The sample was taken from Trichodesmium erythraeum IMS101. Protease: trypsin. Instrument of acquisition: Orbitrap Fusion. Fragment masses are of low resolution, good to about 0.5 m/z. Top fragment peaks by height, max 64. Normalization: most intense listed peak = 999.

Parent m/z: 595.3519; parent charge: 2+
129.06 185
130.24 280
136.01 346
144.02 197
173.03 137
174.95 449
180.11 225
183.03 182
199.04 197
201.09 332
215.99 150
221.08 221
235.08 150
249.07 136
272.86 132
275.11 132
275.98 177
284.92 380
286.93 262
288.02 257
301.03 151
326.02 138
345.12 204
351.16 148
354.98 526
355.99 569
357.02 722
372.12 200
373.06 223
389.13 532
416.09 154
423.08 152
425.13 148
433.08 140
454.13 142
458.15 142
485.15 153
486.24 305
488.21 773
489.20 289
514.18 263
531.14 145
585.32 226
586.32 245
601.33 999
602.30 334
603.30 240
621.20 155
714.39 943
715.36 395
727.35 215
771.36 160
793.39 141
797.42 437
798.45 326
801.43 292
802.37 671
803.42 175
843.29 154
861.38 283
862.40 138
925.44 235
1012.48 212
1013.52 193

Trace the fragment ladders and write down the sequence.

Precursor m/z 595.3519 at 2+ works out to 1188.689 Da neutral mass.

y ions: C-terminus first, starting mass water plus a proton (19.018):
y1 174.95: +155.93 = R
y3 389.13: +214.18 = a gap that fits D + V, or L/I + T (order open)
y4 488.21: +99.08 = V
y5 601.33: +113.12 = L/I
y6 714.39: +113.06 = L/I
y7 861.38: +146.99 = perhaps F, or M(+15.99)
The last y ion falls 328.32 short of MH+, which corresponds to an open gap

b ions, from the N-terminus, starting at a proton (1.007):
b2 201.09: +200.08 = a gap that fits A + E, or L/I + S, or T + V (order open)
b? 801.43: +600.34 = an open gap
MH+ less water exceeds the last b ion by 370.26, corresponding to an open gap

The complement of y 861.38 lies 128.23 from b 201.09: K/Q

Result: {200.08}(K/Q){146.99}LLV{214.18}R, incomplete where a mass is shown. Mass does not tell L from I, so L stands for either.

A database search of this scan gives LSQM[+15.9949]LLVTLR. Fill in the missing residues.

LS weighs 200.116, for the gap of 200.08.
M[+15.9949] weighs 147.035, for the gap of 146.99.
TL weighs 214.132, for the gap of 214.18.
Whole peptide: calculated 1188.690 Da, measured 1188.689.

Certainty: confident, 99%
Annotation: 601.33: y5 | 714.39: y6 | 488.21: y4 | 389.13: y3 | 174.95: y1 | 715.36: y6 M+1 | 602.30: y5 M+1 | 201.09: b2 | 801.43: b7 | 489.20: y4 M+1 | 861.38: y7 | 586.32: precursor-H2O 2+ | 372.12: y3-NH3 | 183.03: b2-H2O | 301.03: a3 or y5 2+ | 458.15: b4-H2O | 862.40: y7 M+1 | 173.03: a2